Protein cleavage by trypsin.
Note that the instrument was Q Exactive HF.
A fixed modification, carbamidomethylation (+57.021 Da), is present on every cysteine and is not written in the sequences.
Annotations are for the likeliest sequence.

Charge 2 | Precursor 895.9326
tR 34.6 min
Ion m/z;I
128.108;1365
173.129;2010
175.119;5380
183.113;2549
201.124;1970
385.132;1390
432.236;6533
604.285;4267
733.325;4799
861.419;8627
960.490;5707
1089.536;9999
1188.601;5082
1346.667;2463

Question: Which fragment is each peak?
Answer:
m/z 173.129: a2+
m/z 175.119: y1+
m/z 183.113: b2-H2O+
m/z 201.124: b2+
m/z 432.236: y3+
m/z 604.285: y5+
m/z 733.325: y6+
m/z 861.419: y7+
m/z 960.490: y8+
m/z 1089.536: y9+
m/z 1188.601: y10+
m/z 1346.667: y12+

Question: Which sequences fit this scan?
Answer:
1) VTEDGTVEVKEGDAWR (confidence 99%)